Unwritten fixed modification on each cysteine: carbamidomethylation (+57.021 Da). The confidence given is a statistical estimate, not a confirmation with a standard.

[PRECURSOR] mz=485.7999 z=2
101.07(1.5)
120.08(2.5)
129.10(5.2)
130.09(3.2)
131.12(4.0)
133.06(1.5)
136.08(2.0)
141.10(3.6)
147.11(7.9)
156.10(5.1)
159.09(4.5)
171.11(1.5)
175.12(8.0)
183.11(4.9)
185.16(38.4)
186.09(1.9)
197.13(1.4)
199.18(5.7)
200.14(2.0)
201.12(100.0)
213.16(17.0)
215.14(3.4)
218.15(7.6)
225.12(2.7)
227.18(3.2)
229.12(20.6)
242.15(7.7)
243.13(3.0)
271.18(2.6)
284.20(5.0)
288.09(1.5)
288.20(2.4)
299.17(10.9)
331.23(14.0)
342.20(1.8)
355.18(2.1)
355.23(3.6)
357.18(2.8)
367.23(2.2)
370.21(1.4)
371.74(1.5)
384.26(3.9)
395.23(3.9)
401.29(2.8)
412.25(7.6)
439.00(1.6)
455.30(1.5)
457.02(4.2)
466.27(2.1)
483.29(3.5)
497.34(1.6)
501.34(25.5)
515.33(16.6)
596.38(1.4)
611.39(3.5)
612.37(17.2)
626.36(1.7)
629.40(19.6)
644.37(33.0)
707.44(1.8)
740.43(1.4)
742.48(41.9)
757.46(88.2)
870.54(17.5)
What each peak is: 101.07 (imm(Q)) | 129.10 (y1-H2O) | 130.09 (y1-NH3) | 147.11 (y1) | 171.11 (internal GI) | 186.09 (internal QG) | 199.18 (internal IL-CO) | 200.14 (y2-H2O) | 201.12 (a2) | 218.15 (y2) | 227.18 (internal IL) | 229.12 (b2) | 242.15 (internal LQ) | 284.20 (internal GIL) | 299.17 (internal LQG) | 331.23 (y3) | 342.20 (b3) | 355.23 (internal ILQ) | 371.74 (y7²⁺) | 412.25 (internal ILQG) | 501.34 (y5) | 612.37 (y6-NH3) | 629.40 (y6) | 742.48 (y7)
Rank 1: DILQGILAK
Confidence: 99%
Also possible: none close
Modifications: none
Calculated monoisotopic mass: 969.5859 Da
Error: -0.7 ppm
Measured neutral mass: 969.585 Da
Order not fixed by the main ion series: D1-I2, G5-I6

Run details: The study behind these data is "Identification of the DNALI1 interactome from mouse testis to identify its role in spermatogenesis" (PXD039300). Species of origin: Mus musculus. Sample details: material: testis; genotype: Dnali1 knockout; treatment: anti-DNALI1 immunoprecipitation; extract: anti-DNALI1 immunoprecipitate; method: Orbitrap Fusion HCD DDA. enzyme=trypsin. Where isotope peaks gave a fragment's charge, it was converted to its singly charged m/z.